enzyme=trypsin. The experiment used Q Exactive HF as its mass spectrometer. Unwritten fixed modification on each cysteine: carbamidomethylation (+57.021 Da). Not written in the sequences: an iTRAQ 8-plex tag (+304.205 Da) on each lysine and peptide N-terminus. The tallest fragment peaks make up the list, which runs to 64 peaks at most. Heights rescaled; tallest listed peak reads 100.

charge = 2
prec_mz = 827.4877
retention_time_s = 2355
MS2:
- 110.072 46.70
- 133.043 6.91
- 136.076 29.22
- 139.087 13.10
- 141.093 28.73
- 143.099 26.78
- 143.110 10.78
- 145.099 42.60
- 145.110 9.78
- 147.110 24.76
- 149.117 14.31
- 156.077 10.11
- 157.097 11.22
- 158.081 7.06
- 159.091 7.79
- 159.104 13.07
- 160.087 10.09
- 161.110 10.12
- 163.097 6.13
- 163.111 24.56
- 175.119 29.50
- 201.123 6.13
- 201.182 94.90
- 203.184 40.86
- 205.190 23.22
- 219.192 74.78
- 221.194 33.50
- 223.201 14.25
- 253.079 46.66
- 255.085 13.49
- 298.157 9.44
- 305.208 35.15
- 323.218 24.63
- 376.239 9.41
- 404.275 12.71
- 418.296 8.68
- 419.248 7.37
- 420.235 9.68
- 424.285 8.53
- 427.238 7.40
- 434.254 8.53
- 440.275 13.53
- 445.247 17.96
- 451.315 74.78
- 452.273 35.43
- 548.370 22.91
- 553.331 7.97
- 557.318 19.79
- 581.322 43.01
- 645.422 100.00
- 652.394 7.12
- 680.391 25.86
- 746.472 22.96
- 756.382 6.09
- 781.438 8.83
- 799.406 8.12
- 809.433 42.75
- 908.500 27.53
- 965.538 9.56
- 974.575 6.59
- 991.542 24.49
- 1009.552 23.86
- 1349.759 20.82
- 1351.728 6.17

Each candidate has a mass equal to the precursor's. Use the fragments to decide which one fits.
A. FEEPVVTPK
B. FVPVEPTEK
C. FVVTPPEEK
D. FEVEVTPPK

Option D: FEVEVTPPK.

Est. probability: 99%
What each peak is: 424.285 a1, 451.315 y1, 548.370 y2, 553.331 a2, 581.322 b2, 645.422 y3, 652.394 a3, 680.391 b3, 746.472 y4, 781.438 a4, 809.433 b4, 908.500 b5, 974.575 y6, 991.542 b6-H2O, 1009.552 b6